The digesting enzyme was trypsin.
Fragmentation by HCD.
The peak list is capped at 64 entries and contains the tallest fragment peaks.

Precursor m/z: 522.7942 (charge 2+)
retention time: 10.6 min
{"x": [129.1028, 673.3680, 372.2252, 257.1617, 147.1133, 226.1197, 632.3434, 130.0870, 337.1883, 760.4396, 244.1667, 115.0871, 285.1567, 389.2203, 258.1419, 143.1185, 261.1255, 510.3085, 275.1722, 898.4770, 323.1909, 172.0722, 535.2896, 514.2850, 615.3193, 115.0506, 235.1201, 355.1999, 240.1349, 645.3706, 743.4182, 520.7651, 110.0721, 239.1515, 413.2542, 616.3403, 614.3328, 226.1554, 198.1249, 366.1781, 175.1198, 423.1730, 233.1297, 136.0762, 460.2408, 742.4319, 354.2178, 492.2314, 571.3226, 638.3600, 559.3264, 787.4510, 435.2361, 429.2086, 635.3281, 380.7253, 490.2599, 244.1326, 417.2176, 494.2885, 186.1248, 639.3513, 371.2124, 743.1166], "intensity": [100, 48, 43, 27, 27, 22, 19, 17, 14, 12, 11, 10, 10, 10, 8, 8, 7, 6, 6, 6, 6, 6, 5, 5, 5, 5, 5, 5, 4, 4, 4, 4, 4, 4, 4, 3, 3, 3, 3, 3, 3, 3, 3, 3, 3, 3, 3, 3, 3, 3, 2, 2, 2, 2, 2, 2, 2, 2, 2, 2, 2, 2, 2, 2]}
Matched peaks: y1 147.1133; y2 275.1722; y3 372.2252; y4 535.2896; y5 632.3434; y6 760.4396; y6++ 380.7253; y9++ 494.2885; b2 115.0506; b3 172.0722; b4 285.1567; b5 413.2542; b6 510.3085; b7 673.3680; b7++ 337.1883; b9 898.4770; y1-H2O 129.1028; y1-NH3 130.0870; y2-H2O 257.1617; y3-H2O 354.2178; y3-NH3 355.1999; y5-NH3 615.3193; y6-NH3 743.4182; b5-H2O++ 198.1249; a7 645.3706; prec-NH3++ 514.2850; int(PQ) 226.1197; int(KP) 226.1554; int(PY-CO) 233.1297; int(PY) 261.1255; int(KPY) 389.2203; Y immonium 136.0762
Leading candidate: GGGIKPYPQK 99%
PTMs: none | Monoisotopic mass: 1043.5764 Da | Intensity explained: 78% | Backbone bonds with an ion: 9 of 9 | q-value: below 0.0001 | Precursor neutral mass: 1043.574 Da